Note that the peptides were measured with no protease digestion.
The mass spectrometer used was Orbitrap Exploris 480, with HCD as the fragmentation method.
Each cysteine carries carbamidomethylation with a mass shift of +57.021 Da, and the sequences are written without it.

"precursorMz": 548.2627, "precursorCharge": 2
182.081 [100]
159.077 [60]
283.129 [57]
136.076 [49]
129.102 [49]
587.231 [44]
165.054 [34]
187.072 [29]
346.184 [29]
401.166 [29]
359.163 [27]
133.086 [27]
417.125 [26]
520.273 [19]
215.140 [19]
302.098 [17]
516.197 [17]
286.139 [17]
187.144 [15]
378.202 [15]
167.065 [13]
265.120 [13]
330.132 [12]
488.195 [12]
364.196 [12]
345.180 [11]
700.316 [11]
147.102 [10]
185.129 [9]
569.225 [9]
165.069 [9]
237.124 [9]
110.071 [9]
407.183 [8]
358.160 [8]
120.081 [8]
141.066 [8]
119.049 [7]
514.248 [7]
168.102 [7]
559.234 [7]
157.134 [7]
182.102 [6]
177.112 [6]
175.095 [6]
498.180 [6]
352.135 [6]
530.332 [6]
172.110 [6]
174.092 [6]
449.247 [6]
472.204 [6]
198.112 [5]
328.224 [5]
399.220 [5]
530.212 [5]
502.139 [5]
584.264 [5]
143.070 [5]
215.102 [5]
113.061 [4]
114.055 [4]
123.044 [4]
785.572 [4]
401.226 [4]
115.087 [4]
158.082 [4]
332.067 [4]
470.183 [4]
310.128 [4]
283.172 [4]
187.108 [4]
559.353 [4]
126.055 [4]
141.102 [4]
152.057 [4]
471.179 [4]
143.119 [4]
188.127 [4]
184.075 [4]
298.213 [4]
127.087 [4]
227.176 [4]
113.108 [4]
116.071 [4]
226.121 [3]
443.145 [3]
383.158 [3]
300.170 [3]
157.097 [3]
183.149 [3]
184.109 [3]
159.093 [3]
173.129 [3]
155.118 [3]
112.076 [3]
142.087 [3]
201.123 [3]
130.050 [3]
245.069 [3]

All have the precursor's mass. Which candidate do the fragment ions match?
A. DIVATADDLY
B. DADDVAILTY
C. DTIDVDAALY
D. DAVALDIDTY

Candidate B. Matches among the b and y ions: 2 for A, 8 for B, 1 for C and 4 for D.

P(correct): 99%
Peak assignments: 182.081 is y1, 159.077 is a2, 283.129 is y2, 136.076 is immonium Y, 587.231 is b6, 187.072 is b2, 401.166 is int ADDV, 417.125 is b4, 215.140 is int LT, 302.098 is b3, 516.197 is b5, 286.139 is int DVA, 187.144 is int LT-CO, 378.202 is y3-H2O, 265.120 is y2-H2O, 330.132 is int DDV, 700.316 is b7, 185.129 is int AI, 569.225 is b6-H2O, 559.234 is a6, 157.134 is int AI-CO, 498.180 is b5-H2O, 328.224 is int ILT, 215.102 is int DV, 187.108 is int DV-CO, 298.213 is int AIL, 227.176 is int IL